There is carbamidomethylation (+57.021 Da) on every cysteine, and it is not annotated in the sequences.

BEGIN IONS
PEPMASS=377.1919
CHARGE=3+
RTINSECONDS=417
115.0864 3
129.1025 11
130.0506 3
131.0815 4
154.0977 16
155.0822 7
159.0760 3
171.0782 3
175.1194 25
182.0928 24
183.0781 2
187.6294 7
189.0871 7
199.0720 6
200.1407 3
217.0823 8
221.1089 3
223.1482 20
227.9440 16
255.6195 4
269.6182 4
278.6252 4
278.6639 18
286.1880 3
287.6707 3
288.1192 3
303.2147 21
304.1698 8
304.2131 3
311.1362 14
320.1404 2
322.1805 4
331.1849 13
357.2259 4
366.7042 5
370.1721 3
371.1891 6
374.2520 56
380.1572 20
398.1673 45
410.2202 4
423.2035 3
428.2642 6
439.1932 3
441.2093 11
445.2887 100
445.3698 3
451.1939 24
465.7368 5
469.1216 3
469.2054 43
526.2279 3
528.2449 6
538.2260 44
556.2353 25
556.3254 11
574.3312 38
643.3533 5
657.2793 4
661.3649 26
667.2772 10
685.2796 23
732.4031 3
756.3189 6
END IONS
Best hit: AFSYSSQLAR 40%
Fragment ions: 175.1194 [y1 +R]; 574.3312 [y5]; 287.6707 [y5(2+)]; 661.3649 [y6 +S]; 331.1849 [y6(2+)]; 469.2054 [b4]; 556.2353 [b5 +S]; 556.3254 [y5-H2O]; 278.6639 [y5-H2O(2+)]; 643.3533 [y6-H2O]; 322.1805 [y6-H2O(2+)]; 451.1939 [b4-H2O]; 538.2260 [b5-H2O]; 528.2449 [a5]; 371.1891 [precursor-H2O(3+)]

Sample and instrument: The study's record names Mus musculus and Heterocephalus glaber. The sample: extract: in-gel tryptic digest. Proteins were subjected to digestion with trypsin. Fragmentation was carried out by HCD, with Orbitrap Exploris 480 as the instrument.